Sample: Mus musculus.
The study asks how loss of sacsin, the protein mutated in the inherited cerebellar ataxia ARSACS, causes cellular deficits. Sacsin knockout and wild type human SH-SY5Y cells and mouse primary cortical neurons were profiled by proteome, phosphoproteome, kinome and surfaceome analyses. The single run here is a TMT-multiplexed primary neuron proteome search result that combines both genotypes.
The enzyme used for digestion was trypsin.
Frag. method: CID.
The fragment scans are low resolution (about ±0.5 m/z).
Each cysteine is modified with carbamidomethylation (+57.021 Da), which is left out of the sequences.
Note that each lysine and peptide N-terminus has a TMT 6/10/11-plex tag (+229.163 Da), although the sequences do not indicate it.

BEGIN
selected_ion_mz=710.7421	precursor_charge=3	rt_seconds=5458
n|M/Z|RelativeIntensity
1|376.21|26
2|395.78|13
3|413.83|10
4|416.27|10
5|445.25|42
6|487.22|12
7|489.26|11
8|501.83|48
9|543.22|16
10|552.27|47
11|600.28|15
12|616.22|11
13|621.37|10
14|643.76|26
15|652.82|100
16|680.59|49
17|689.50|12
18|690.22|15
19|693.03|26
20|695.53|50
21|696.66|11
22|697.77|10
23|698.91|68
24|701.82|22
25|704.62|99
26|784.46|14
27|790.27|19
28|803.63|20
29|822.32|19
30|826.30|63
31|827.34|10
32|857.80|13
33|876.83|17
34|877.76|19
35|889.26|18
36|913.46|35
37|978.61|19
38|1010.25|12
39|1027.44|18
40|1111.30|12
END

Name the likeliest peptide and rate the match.
SFQVVVLTNSPLEAQLR (confident, 99%)

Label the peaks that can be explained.
487.22 -> y4, 616.22 -> y5, 826.30 -> y7, 413.83 -> y7^2, 913.46 -> y8, 1027.44 -> y9, 621.37 -> y11^2, 790.27 -> b5, 395.78 -> b5^2, 889.26 -> b6, 445.25 -> b6^2, 501.83 -> b7^2, 552.27 -> b8^2, 652.82 -> b10^2, 701.82 -> b11^2, 822.32 -> b13^2, 857.80 -> b14^2, 978.61 -> b16^2, 543.22 -> b8-H2O^2, 600.28 -> b9-H2O^2, 643.76 -> b10-H2O^2, 704.62 -> parent-H2O^3, 827.34 -> y7+i

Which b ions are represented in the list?
b5, b6, b7, b8, b10, b11, b13, b14 and b16.

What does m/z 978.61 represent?
The ion b16^2 accounts for m/z 978.61: the first 16 residues (SFQVVVLTNSPLEAQL), charge 2+.

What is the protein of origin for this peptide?
Ubiquitin-like modifier-activating enzyme 1 (Uba1, Q02053), residues 158 to 174.

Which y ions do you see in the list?
y4, y5, y7, y8, y9 and y11.